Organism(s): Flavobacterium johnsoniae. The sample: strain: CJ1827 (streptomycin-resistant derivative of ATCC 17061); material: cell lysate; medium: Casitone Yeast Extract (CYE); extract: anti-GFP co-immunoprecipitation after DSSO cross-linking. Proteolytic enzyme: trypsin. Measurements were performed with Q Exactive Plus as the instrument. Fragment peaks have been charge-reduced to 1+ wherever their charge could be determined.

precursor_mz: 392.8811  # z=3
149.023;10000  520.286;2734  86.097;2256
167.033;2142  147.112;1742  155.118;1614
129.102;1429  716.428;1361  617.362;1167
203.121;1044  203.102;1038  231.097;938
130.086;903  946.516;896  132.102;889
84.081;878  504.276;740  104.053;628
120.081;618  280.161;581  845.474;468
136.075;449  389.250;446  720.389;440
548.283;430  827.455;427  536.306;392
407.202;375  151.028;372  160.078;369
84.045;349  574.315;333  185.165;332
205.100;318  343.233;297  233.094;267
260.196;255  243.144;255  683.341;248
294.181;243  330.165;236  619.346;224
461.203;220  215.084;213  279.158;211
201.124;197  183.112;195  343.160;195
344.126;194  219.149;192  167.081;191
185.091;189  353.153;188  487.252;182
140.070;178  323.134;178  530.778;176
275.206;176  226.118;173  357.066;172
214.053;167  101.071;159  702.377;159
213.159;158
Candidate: VMTEVLDNKK
Match confidence: confident, 99%
Lower-ranked matches: none in contention
Molecular formula: C50H89N13O17S
Theoretical neutral mass: 1175.6220 Da
Error: -0.5 ppm
Matched intensity: 35%
Residues whose order the peaks leave open: V1-M2
Assignments: 86.10: imm(L/I), 147.11: y1, 129.10: y1-H2O, 716.43: y6, 617.36: y5, 203.12: a2, 130.09: y1-NH3, 946.52: y8, 84.08: imm(K-NH3), 504.28: y4, 104.05: imm(M), 845.47: y7, 389.25: y3, 827.46: y7-H2O, 84.05: imm(E-H2O), 330.17: int. TEV, 461.20: b4, 343.16: int. LDN, 487.25: y4-NH3, 275.21: y2